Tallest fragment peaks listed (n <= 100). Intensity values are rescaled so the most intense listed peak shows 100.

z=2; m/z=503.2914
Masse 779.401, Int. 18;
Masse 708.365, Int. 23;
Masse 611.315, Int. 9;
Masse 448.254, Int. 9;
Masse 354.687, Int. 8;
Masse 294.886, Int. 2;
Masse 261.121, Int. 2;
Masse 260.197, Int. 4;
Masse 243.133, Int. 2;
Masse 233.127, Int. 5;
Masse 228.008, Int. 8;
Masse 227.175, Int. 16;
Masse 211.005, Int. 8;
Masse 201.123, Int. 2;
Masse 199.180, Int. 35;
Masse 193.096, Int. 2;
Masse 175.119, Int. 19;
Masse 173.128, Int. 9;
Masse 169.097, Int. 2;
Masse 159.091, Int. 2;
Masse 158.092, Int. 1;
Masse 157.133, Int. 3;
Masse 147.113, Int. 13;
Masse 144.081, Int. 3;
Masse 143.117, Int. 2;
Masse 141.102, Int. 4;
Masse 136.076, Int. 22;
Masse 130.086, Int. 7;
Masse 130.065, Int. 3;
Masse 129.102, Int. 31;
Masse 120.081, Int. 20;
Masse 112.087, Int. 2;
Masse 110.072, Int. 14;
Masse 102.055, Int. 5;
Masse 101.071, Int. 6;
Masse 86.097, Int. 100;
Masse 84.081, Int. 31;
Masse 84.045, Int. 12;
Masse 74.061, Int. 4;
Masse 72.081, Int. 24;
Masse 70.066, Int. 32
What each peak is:
ion	m/z
y1 +R	175.119
y4 +SSV	448.254
y5 +Y	611.315
y6 +P	708.365
y6++	354.687
y7 +A	779.401
b2 +LI	227.175
y1-NH3	158.092
a2	199.180
int(AP-CO)	141.102
int(AP)	169.097
int(PY-CO)	233.127
int(PY)	261.121
Imm-P	70.066
Imm-V	72.081
Imm-L/I	86.097
Imm-R-NH3	112.087
Imm-Y	136.076
Proposed peptide: LIAPYSSVR
Estimated confidence: 99%
Mods: none; Monoisotopic mass: 1004.5655 Da; Share of listed intensity explained: 63%; Order taken from the database: S6-V8

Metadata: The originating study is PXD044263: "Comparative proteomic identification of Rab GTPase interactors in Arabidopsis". The sample derives from Arabidopsis thaliana. Experimental condition: strain: Col-0; material: roots; treatment: naphthyl acetic acid; dose: 5 µM; time: 3 days after treatment (17 days growth); medium: 0.3x Murashige and Skoog, 1% sucrose, liquid; extract: anti-GFP co-immunoprecipitation of crosslinked microsomes. Proteolytic enzyme: trypsin. The mass spectrometer used for acquisition was Q Exactive.